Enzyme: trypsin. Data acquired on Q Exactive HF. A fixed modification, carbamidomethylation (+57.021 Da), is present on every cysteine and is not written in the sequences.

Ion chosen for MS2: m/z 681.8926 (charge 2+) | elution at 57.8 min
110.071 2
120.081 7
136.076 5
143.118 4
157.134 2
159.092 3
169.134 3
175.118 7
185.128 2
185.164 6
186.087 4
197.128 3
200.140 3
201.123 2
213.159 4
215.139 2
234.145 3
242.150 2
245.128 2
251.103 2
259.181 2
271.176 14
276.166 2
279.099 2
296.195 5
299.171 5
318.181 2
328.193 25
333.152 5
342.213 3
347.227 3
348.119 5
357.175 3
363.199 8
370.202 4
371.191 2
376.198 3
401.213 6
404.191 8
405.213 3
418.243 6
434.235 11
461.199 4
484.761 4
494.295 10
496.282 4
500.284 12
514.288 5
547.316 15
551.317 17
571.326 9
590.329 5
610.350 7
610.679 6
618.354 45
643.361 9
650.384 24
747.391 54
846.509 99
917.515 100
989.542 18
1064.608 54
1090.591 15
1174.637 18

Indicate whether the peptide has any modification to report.
No modification to report.

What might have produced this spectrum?
AGGIFAPVVGFLSK
Reliability: 99%

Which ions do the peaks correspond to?
ion	m/z
imm. F	120.081
b3	186.087
y2	234.145
a4	271.176
internal PVV	296.195
b4	299.171
internal GIF	318.181
y3	347.227
internal GFLS	405.213
y4	494.295
internal PVVGF	500.284
y5	551.317
y6	650.384
y8	846.509
y10	1064.608
Another precursor seems to contribute: LVDYSVSSVTAGIEALASTR (3+), giving y1 175.118, b2 213.159, y2 276.166, y3 363.199, y4 434.235, y5 547.316, y6 618.354